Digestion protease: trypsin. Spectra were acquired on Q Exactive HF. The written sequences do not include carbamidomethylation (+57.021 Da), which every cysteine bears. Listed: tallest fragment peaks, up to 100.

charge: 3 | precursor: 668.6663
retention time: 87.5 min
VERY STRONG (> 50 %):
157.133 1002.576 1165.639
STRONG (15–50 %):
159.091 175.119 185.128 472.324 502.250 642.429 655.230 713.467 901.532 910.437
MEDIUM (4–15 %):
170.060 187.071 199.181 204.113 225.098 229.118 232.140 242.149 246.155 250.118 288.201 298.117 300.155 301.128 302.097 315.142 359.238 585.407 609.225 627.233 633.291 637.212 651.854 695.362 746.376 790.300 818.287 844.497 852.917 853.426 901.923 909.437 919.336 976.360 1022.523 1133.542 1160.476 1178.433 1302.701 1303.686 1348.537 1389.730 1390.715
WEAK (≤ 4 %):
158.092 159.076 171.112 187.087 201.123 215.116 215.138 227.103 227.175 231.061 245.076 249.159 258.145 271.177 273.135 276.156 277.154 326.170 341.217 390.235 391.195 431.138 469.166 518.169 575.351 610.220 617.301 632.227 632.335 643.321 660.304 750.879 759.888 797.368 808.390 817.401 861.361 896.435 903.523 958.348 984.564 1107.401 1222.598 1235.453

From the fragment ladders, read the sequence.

Since the precursor at m/z 668.6663 has charge 3+, its neutral mass is 2002.977 Da.

y-ion ladder, read starting at the C-terminus, from H2O plus a proton (19.018):
y1 175.119: +156.101 = R
y2 288.201: +113.082 = L/I
y3 359.238: +71.037 = A
y4 472.324: +113.086 = L/I
y5 585.407: +113.083 = L/I
y6 642.429: +57.022 = G
y7 713.467: +71.038 = A
y8 844.497: +131.030 = M
y9 901.532: +57.035 = G
y10 1002.576: +101.044 = T
y11 1165.639: +163.063 = Y
y12 1302.701: +137.062 = H
y13 1389.730: +87.029 = S
Subtracting the last y ion from MH+: 614.25 = an unread stretch

b series | from N-terminus | start H+ (1.007):
b2 185.128: +184.121 = a gap, perhaps A + L/I
b3 300.155: +115.027 = D
b ion 1160.476: +860.321 = an unread stretch

From b 300.155, y 1389.730 and the neutral mass: 315.11 = a gap, perhaps E + W

Sequence with mass gaps: <184.121>D<315.11>SHYTGMAGLLALR. L stands for leucine or isoleucine, which have the same mass.

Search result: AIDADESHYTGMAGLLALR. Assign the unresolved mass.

The gap of 184.121 is AI, calculated 184.121.
The gap of 315.11 is ADE, calculated 315.107.
Calculated mass 2002.978 Da; observed 2002.977 Da.

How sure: 99%
Peak annotations: a2 157.133, y1-NH3 158.092, int TG 159.076, int GL 171.112, y1 175.119, b2 185.128, int DA 187.071, int LL-CO 199.181, int ID-CO 201.123, int SH 225.098, int LL 227.175, int ID 229.118, int AGL 242.149, int DE 245.076, y2-NH3 271.177, int HY-CO 273.135, y2 288.201, b3 300.155, int HY 301.128, int DAD 302.097, y3 359.238, int DADE 431.138, int DESH 469.166, y4 472.324, y5 585.407, y6 642.429, y12++ 651.854, y13++ 695.362, y7 713.467, y14-H2O++ 750.879, y14++ 759.888, y15-H2O++ 808.390, y15++ 817.401, y8 844.497, y16++ 852.917, y16++ M+1 853.426, y9 901.532, y17-NH3++ 901.923, y17++ 910.437, y10-H2O 984.564, y10 1002.576, b11 1160.476, y11 1165.639, y12 1302.701, y13 1389.730
Further peaks fit a co-eluting peptide: WQLYLMPEEK, charge 2, m/z 668.83; its peaks: y2 276.156, b2 315.142, y4 502.250, y5 633.291, y6 746.376, y7 909.437, y8 1022.523